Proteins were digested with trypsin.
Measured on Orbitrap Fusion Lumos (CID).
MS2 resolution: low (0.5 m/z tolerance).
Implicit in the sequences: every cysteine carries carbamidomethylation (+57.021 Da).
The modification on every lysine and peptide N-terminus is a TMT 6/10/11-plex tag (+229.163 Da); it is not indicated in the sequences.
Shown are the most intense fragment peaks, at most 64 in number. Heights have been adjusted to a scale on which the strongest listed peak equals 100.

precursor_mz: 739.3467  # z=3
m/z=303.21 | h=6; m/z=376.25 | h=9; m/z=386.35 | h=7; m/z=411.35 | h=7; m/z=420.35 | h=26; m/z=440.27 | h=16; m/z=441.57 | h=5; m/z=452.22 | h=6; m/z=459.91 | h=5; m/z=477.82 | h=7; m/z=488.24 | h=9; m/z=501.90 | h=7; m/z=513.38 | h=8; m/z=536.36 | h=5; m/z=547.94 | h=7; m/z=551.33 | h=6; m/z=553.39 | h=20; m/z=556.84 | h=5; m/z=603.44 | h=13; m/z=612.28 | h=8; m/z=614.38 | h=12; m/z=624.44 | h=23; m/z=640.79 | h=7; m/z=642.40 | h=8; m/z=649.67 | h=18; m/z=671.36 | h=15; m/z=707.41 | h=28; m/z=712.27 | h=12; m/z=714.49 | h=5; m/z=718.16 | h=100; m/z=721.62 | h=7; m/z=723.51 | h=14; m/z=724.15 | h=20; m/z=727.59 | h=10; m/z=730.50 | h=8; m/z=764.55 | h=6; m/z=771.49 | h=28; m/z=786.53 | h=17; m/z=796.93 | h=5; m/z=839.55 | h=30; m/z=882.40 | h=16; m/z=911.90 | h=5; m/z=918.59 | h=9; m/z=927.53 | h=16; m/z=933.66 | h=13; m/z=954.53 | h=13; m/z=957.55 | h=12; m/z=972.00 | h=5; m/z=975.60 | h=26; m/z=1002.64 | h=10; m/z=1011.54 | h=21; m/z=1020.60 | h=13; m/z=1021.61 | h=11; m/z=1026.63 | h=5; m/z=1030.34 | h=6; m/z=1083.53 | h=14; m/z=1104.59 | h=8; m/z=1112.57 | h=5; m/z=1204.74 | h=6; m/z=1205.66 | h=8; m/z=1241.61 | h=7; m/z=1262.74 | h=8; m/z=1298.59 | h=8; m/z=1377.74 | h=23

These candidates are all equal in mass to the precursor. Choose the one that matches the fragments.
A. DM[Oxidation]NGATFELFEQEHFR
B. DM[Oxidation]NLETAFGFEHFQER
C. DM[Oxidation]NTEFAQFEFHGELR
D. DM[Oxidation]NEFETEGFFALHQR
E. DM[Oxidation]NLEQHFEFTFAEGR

Answer D: DM[Oxidation]NEFETEGFFALHQR. Count the b and y ions that match: 2 for A, 2 for B, 2 for C, 20 for D and 2 for E.

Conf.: 99%
Labelled peaks: 303.21 y2, 386.35 y6²⁺, 440.27 y3, 459.91 y7²⁺, 488.24 y8²⁺, 536.36 y4-NH3, 553.39 y4, 556.84 b7²⁺, 603.44 y10²⁺, 612.28 b8-H2O²⁺, 624.44 y5, 640.79 b9-H2O²⁺, 707.41 a4, 714.49 b10-H2O²⁺, 723.51 b10²⁺, 771.49 y6, 882.40 b5, 918.59 y7, 927.53 y15-H2O²⁺, 957.55 b14²⁺, 975.60 y8, 1011.54 b6, 1104.59 y9, 1112.57 b7, 1205.66 y10, 1241.61 b8, 1298.59 b9